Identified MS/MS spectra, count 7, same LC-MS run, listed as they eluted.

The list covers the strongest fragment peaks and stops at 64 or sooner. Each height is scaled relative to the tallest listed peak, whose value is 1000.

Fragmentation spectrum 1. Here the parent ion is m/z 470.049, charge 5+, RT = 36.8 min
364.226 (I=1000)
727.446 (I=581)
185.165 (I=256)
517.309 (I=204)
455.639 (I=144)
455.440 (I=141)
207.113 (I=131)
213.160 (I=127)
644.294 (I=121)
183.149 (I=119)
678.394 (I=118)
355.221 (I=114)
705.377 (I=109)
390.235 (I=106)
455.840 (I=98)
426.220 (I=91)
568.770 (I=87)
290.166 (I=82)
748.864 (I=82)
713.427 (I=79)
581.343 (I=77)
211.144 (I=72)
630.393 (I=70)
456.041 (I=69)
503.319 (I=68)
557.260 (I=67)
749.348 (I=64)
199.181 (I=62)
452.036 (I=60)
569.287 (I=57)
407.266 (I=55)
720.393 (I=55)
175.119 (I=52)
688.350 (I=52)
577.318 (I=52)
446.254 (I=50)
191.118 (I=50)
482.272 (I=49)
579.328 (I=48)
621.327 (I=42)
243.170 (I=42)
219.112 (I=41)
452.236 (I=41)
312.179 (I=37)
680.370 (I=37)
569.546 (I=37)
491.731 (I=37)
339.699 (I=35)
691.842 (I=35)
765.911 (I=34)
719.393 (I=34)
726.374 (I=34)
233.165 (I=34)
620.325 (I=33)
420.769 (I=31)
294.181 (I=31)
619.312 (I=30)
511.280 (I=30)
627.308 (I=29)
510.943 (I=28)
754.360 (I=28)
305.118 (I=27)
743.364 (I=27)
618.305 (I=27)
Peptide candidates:
* APIRPDVVNFVHQQVSMNHR isolated at M+2, 0.90
Marked peaks: {"455.639": "y19^5 iso1", "455.440": "y19^5", "644.294": "y5", "455.840": "y19^5 iso2", "426.220": "y3", "568.770": "y9^2", "748.864": "y12^2", "456.041": "y19^5 iso3", "557.260": "y4", "175.119": "y1", "688.350": "y17^3", "312.179": "y2", "491.731": "y8-17^2", "691.842": "y11^2", "743.364": "y6", "618.305": "y10^2"}

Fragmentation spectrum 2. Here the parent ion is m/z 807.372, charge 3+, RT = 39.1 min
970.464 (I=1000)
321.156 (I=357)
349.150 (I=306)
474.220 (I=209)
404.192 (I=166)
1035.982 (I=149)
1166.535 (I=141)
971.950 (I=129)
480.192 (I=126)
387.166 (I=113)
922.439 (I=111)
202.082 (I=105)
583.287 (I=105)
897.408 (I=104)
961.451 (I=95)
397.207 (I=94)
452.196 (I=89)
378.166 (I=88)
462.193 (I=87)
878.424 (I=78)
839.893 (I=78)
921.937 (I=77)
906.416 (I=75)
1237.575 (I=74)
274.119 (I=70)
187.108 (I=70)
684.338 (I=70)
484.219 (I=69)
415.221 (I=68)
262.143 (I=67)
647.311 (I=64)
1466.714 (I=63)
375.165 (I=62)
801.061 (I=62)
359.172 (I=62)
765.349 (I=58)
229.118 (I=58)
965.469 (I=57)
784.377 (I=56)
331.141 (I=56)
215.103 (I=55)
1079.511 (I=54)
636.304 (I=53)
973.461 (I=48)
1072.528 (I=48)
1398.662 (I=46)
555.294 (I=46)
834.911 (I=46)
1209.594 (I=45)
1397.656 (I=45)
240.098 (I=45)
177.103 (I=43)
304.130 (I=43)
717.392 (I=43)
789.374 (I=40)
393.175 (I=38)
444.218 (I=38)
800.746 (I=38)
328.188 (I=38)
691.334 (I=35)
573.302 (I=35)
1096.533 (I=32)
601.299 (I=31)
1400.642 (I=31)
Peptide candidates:
* SGGFMPSSTGIGMHVEVRDPDDK isolated at M+1, 0.99
Marked peaks: {"970.464": "y18^2", "321.156": "a4", "349.150": "b4", "474.220": "y4", "1035.982": "y19^2", "1166.535": "y22^2", "480.192": "b5", "922.439": "y17^2 iso1", "202.082": "b3", "961.451": "y18-18^2", "452.196": "a5", "878.424": "y16^2", "921.937": "y17^2", "484.219": "internal RDPD", "262.143": "y2", "359.172": "internal GIGM", "229.118": "internal VE", "784.377": "y14^2", "331.141": "b4-18", "973.461": "y8", "1072.528": "y9", "1398.662": "y12 iso1", "834.911": "y15^2", "1209.594": "y10", "1397.656": "y12", "328.188": "internal VEV"}

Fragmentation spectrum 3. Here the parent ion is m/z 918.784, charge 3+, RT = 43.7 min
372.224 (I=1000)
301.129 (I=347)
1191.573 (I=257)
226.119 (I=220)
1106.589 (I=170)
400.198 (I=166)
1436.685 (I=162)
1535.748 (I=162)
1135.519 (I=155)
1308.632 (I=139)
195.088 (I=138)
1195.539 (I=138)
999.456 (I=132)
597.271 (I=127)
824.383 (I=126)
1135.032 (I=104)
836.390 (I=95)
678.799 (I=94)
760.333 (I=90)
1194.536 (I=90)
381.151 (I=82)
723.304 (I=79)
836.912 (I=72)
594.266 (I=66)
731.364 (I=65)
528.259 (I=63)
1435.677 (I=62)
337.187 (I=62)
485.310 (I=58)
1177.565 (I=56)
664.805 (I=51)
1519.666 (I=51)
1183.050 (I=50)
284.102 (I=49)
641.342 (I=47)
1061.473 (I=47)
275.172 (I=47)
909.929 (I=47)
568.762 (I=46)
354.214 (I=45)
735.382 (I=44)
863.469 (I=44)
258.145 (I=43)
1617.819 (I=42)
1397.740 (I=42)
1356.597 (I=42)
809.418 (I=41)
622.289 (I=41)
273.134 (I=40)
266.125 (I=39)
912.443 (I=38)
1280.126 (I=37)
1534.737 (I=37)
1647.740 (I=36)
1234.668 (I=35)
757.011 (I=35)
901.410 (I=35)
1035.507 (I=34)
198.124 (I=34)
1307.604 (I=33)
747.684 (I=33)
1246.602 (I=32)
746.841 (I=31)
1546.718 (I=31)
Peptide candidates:
* HGADNVEIYHGYYKPTEFFIPQK isolated at M+1, 0.99
Marked peaks: {"372.224": "y3", "301.129": "internal YH", "1191.573": "b20^2", "226.119": "internal PQ", "1106.589": "y9", "1308.632": "y22^2", "195.088": "b2", "999.456": "b9", "597.271": "b11^2", "824.383": "b14^2", "1135.032": "b19^2", "836.390": "b8", "678.799": "b12^2", "760.333": "b13^2", "381.151": "b4", "723.304": "b7", "594.266": "b6", "485.310": "y4", "1519.666": "b13", "1183.050": "b20-17^2", "1061.473": "b18^2", "275.172": "y2", "568.762": "b10^2", "354.214": "y3-18", "258.145": "y2-17", "1617.819": "y13", "1397.740": "y11", "1356.597": "b12", "809.418": "y13^2", "622.289": "internal PTEFF", "273.134": "internal YH-28", "266.125": "b3", "912.443": "precursor-18^3", "1280.126": "y21^2", "1647.740": "b14", "1234.668": "y10", "198.124": "internal PQ-28"}

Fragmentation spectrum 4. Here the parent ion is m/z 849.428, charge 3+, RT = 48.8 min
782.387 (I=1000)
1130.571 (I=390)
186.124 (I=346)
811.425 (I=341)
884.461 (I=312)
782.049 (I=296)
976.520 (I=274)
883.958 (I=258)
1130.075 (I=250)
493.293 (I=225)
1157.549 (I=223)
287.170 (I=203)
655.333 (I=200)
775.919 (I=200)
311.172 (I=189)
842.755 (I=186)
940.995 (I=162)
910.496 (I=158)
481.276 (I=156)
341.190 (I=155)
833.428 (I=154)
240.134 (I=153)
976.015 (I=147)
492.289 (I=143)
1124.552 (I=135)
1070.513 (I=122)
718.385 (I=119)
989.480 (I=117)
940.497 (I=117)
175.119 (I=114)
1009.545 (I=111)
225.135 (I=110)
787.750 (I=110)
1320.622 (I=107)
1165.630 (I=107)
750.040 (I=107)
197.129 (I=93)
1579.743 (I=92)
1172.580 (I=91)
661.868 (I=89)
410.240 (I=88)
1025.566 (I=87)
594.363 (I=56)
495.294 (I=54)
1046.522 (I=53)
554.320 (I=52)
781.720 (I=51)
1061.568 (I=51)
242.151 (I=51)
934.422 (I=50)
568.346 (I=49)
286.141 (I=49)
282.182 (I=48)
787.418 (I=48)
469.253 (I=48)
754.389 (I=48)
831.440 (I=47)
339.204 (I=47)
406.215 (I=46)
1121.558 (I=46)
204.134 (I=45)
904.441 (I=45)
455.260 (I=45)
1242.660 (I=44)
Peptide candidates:
* GKTPAIGIDLGTTYSC(+57.02)VGVWQHGK isolated at M+1, 0.90
Marked peaks: {"1130.571": "y21^2 iso1", "186.124": "b2", "811.425": "y7", "1130.075": "y21^2", "1157.549": "y10", "287.170": "b3", "655.333": "y5", "910.496": "y8", "341.190": "y3", "1070.513": "y9", "989.480": "y18^2", "1320.622": "y11", "1579.743": "y14", "242.151": "internal AIG", "568.346": "b6", "286.141": "internal GID", "282.182": "internal PAI", "469.253": "y4", "754.389": "y6", "339.204": "internal PAIG", "406.215": "y7^2", "1121.558": "y21-17^2", "204.134": "y2", "904.441": "y16^2", "455.260": "b5"}

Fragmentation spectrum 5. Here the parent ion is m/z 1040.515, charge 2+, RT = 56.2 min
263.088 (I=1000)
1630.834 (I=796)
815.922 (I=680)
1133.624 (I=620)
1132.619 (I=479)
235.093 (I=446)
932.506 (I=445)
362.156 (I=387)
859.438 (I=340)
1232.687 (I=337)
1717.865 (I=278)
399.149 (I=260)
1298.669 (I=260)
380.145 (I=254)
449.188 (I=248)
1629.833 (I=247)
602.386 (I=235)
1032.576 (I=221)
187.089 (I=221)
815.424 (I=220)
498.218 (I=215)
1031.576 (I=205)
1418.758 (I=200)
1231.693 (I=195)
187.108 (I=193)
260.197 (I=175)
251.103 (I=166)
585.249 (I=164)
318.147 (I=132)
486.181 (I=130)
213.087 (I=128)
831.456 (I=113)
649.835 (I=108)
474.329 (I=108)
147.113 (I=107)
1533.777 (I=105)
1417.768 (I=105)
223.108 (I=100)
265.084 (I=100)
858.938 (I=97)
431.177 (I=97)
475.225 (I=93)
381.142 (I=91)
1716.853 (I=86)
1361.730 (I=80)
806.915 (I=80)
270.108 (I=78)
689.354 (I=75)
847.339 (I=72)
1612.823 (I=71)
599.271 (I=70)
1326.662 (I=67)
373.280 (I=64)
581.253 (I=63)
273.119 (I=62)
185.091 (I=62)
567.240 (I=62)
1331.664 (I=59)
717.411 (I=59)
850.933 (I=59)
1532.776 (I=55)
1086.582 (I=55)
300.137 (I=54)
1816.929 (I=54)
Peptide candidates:
* MMVSPDGEVTVTNDGATILK isolated at M+2, 0.99
Marked peaks: {"263.088": "b2", "1630.834": "y16 iso1", "815.922": "y16^2 iso1", "1133.624": "y11 iso1", "1132.619": "y11", "235.093": "a2", "932.506": "y9", "362.156": "b3", "859.438": "y17^2 iso1", "1232.687": "y12 iso1", "1717.865": "y17 iso1", "399.149": "internal PDGE", "449.188": "b4", "1629.833": "y16", "602.386": "y6", "1032.576": "y10 iso1", "815.424": "y16^2", "498.218": "internal PDGEV", "1031.576": "y10", "1231.693": "y12", "187.108": "internal VS", "260.197": "y2", "318.147": "internal MVS", "213.087": "internal PD", "831.456": "y8", "474.329": "y4", "147.113": "y1", "1533.777": "y15 iso1", "1417.768": "y14", "858.938": "y17^2", "431.177": "b4-18", "1716.853": "y17", "806.915": "y16-17^2", "270.108": "internal PDG", "847.339": "b8", "1612.823": "y16-17", "373.280": "y3", "185.091": "internal SP", "717.411": "y7", "1532.776": "y15", "300.137": "internal MVS-18"}

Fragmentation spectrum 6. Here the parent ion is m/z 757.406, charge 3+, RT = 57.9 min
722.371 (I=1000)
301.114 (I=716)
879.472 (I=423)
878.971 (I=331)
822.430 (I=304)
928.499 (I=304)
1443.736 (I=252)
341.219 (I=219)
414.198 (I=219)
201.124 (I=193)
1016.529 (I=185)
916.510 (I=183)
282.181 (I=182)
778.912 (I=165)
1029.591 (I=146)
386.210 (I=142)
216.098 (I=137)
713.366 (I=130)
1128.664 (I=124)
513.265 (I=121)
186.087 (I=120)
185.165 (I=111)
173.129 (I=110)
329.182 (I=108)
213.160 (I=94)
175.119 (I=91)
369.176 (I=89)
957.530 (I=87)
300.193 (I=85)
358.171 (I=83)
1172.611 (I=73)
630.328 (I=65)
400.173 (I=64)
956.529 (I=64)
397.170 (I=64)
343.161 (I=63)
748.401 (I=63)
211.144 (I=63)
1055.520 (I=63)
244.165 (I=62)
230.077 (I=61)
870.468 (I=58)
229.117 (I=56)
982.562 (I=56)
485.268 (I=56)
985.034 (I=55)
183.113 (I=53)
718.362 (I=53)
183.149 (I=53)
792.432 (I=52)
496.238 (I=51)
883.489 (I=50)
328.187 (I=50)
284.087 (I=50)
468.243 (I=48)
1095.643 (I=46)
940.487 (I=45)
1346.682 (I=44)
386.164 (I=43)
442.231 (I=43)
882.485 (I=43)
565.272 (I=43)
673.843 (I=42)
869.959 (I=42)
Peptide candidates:
* ANDIVISLPSSGVHSNGFSLVR isolated at M+1, 0.99
Marked peaks: {"722.371": "y14^2", "301.114": "b3", "879.472": "y8", "878.971": "y17^2", "822.430": "y16^2", "928.499": "y18^2", "1443.736": "y14", "414.198": "b4", "201.124": "internal IS", "1016.529": "y9", "282.181": "internal VIS-18", "778.912": "y15^2", "713.366": "y14-18^2", "513.265": "b5", "186.087": "b2", "185.165": "internal IV-28", "173.129": "internal IS-28", "213.160": "internal IV", "175.119": "y1", "300.193": "internal VIS", "1172.611": "y11", "630.328": "y12^2", "397.170": "b4-17", "343.161": "internal NDI", "211.144": "internal LP", "230.077": "internal ND", "870.468": "y17-18^2 iso1", "229.117": "internal DI", "183.113": "internal IS-18", "183.149": "internal LP-28", "792.432": "y7", "496.238": "b5-17", "328.187": "internal DIV", "284.087": "b3-17", "1346.682": "y13", "442.231": "internal NDIV", "565.272": "internal PSSGVH", "673.843": "y13^2", "869.959": "y17-18^2"}

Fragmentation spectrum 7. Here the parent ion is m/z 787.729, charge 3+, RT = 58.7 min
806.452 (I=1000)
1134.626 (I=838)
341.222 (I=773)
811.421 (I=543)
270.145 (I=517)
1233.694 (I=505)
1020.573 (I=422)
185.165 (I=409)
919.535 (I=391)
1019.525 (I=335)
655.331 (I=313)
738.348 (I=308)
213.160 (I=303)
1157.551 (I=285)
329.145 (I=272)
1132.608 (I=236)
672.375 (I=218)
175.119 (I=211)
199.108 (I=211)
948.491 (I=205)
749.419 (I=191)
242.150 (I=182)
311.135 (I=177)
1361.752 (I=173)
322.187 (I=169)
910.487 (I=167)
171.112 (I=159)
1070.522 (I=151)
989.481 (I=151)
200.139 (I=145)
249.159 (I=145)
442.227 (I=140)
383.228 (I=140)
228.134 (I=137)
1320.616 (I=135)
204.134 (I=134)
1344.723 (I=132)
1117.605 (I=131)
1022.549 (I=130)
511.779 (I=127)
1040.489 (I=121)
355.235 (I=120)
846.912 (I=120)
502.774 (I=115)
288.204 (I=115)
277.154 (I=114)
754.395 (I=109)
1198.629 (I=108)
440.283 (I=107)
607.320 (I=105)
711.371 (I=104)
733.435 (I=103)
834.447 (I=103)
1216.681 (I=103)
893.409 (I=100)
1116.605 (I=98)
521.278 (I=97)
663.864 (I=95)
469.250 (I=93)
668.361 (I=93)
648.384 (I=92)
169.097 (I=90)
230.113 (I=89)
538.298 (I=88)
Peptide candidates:
* TPAIGIDLGTTYSC(+57.02)VGVWQHGK isolated at M+1, 0.99
Marked peaks: {"811.421": "y7", "270.145": "b3", "655.331": "y5", "1157.551": "y10", "199.108": "b2", "242.150": "a3", "910.487": "y8", "171.112": "a2", "1070.522": "y9", "989.481": "y18^2", "383.228": "b4", "1320.616": "y11", "204.134": "y2", "1022.549": "b11-18", "355.235": "a4", "846.912": "y15^2", "754.395": "y6", "469.250": "y4", "668.361": "b7"}

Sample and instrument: Sample from Psylliodes chrysocephalus. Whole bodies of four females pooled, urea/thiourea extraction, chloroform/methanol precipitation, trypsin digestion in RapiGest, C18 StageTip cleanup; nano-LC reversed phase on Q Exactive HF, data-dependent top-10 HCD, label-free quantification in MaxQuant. Experimental condition: material: whole body, adult females (pool of 4). Digestion of the proteins employed trypsin. Acquired with HCD fragmentation.